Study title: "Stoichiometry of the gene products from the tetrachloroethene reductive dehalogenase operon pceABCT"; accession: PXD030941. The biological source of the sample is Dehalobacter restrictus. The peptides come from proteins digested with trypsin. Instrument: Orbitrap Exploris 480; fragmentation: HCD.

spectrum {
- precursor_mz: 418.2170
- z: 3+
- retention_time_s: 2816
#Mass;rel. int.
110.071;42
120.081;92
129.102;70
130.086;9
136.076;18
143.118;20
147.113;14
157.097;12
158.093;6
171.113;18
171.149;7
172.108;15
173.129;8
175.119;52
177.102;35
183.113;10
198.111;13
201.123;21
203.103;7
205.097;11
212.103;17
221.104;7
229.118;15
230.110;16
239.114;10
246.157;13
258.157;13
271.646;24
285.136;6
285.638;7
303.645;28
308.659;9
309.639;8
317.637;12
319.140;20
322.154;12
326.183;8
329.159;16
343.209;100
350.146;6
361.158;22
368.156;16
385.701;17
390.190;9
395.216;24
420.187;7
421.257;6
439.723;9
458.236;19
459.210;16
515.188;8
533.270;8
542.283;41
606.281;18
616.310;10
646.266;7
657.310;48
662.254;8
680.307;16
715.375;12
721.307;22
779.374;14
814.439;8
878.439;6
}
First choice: GFAVVAEEM(ox)RK
Confidence: probable
Mods: oxidation on M9 | Molecular formula: C54H89N15O17S | Explained intensity: 24% | Bond coverage: 4 of 10 | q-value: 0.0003 | Source protein: Chemotaxis protein (GQ588_03170, A0A857DFY5) | Position in protein: 204-214 | Residues the ladder does not order: G1-F2, A3-V4, A6-R10
Interpreted peaks: 120.081 = immonium F, 129.102 = y1-H2O, 130.086 = y1-NH3, 147.113 = y1, 177.102 = a2, 205.097 = b2, 390.190 = y6++, 439.723 = y7++, 715.375 = y6-CH4SO, 779.374 = y6, 814.439 = y7-CH4SO, 878.439 = y7
Another precursor seems to contribute: TEHM(ox)FMDPAR, charge 3, m/z 417.51; its peaks: 175.119 = y1, 246.157 = y2, 343.209 = y3, 368.156 = b3, 458.236 = y4, 515.188 = b4